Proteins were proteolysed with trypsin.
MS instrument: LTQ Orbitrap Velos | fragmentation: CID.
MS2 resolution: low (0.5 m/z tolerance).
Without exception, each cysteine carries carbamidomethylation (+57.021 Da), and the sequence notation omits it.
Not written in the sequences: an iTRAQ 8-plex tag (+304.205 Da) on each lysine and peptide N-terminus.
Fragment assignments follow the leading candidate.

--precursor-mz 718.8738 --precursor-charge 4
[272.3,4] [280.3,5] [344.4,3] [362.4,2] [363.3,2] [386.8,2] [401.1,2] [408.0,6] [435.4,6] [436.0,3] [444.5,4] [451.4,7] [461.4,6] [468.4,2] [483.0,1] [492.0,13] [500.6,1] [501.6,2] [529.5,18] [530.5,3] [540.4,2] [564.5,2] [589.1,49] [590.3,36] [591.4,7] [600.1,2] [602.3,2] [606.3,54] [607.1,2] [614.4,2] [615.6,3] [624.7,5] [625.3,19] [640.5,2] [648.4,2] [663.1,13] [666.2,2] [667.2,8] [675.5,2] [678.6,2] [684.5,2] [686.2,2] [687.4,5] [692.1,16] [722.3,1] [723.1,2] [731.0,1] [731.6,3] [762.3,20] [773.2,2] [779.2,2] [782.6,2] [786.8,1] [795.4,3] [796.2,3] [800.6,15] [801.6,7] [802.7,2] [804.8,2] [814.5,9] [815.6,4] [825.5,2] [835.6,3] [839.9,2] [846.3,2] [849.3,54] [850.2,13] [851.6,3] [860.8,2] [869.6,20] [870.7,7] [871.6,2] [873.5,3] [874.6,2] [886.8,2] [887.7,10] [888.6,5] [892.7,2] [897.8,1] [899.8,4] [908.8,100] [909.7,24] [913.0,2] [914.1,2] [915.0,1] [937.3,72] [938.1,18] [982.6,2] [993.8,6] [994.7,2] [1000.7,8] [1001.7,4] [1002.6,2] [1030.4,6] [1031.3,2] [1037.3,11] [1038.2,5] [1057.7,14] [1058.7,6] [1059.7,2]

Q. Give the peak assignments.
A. 272.3 = y2, 602.3 = y5, 814.5 = y7, 492.0 = y9++, 589.1 = y11++, 795.4 = y14++, 908.8 = y16++, 606.3 = y16+++, 625.3 = y17+++, 663.1 = y18+++, 1037.3 = y19++, 692.1 = y19+++, 461.4 = b2, 590.3 = b3, 687.4 = b4, 800.6 = b5, 887.7 = b6, 1000.7 = b7, 1057.7 = b8, 529.5 = b8++, 849.3 = b13++, 782.6 = b5-H2O, 869.6 = b6-H2O, 937.3 = y17++ or b15-H2O++, 591.4 = b3 M+1, 801.6 = b5 M+1, 815.6 = y7 M+1, 870.7 = b6-H2O M+1, 1001.7 = b7 M+1, 1058.7 = b8 M+1

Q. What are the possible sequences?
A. GVEPISLGPEEQRPPPAPDNSEPR
Chance of being right: 0.99

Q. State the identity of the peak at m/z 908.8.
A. m/z 908.8 is identified as y16++, representing the last 16 residues (PEEQRPPPAPDNSEPR), charge 2+.

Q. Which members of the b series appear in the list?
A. b2, b3, b4, b5, b6, b7, b8 and b13.

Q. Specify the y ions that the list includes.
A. y2, y5, y7, y9, y11, y14, y16, y17, y18 and y19.